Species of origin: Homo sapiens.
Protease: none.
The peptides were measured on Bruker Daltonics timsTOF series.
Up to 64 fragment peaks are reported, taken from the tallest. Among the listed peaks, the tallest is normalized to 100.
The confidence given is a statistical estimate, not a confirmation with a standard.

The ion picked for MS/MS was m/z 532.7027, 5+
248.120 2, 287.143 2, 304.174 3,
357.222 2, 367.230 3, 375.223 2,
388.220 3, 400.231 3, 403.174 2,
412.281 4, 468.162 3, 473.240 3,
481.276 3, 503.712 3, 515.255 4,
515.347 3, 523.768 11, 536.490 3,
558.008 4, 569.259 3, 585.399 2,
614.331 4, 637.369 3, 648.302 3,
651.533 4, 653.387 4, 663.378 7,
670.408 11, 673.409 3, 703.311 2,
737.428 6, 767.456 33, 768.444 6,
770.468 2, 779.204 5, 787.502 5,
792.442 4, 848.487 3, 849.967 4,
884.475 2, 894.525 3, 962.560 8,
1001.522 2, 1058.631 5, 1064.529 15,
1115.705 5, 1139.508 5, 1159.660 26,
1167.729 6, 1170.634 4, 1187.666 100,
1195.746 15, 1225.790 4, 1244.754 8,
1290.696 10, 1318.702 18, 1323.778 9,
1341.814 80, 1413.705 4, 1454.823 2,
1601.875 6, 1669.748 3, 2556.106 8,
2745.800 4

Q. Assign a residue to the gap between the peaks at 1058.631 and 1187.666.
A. The gap amounts to 129.035; the matching residue is glutamate (E) at residue mass 129.043.

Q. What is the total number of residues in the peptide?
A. Residues: 23.

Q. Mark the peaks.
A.
y2	248.120
y7	787.502
y10	1115.705
y11	1244.754
y12	1341.814
y14	1601.875
y15++	849.967
b2	304.174
b5	670.408
b6	767.456
b8++	481.276
b9	1058.631
b10	1187.666
b11	1318.702
y7-NH3	770.468
y12-H2O	1323.778
y13-H2O	1454.823
y14-H2O++	792.442
b2-NH3	287.143
b3-NH3	400.231
b5-NH3	653.387
b6-H2O++	375.223
b10-NH3	1170.634
a10	1159.660
a11	1290.696

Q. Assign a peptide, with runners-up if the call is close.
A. {"FRLPRPPPPEMPESLKKKLGLTQ": 0.99}